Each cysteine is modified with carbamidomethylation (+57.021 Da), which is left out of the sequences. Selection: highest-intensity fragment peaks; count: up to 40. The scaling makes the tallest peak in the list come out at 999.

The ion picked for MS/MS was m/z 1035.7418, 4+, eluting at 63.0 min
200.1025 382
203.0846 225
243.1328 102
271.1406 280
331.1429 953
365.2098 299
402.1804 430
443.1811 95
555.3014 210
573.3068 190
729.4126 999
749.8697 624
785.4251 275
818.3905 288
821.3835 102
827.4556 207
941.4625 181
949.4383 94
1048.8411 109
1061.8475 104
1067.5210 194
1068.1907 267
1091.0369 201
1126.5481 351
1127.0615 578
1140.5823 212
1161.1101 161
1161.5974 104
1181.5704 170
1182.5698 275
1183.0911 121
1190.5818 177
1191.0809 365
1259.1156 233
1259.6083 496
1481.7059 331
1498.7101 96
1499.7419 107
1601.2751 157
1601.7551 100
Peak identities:
- y6, 729.4126
- y6(2+), 365.2098
- y13, 1498.7101
- y13(2+), 749.8697
- y14(2+), 818.3905
- y16(2+), 941.4625
- y19(2+), 1091.0369
- y20(2+), 1126.5481
- y21(2+), 1190.5818
- y22(2+), 1259.1156
- y29(3+), 1067.5210
- b2, 203.0846
- b3, 331.1429
- b4, 402.1804
- y13-NH3, 1481.7059
- y21-H2O(2+), 1181.5704
- AQ internal, 200.1025
- LE internal, 243.1328
- AQA internal, 271.1406
- y21(2+) M+1, 1191.0809
- y22(2+) M+1, 1259.6083
Proposed sequence: MAQALEM(ox)FGPTEDALHQAGIEFVHPAEEVEDGNLNRR picked at isotope +2 (probable)
Mods: oxidation on M7
Cleavages seen: 12 of 36
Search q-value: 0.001
Observed mass: 4138.938 Da (M+2 peak)

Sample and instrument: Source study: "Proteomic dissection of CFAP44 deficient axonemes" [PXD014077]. Source organism: Leishmania mexicana MHOM/GT/2001/U1103. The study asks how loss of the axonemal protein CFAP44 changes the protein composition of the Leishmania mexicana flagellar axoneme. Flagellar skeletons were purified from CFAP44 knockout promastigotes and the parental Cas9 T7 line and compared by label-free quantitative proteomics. The sample: strain: MHOM/GT/2001/U1103 Cas9 T7; material: flagellar skeletons (axonemes) of promastigotes; genotype: parental (Cas9 T7); extract: detergent- and salt-insoluble flagellar skeleton fraction. Proteins were digested with trypsin. Spectra from Q Exactive, fragmentation method HCD.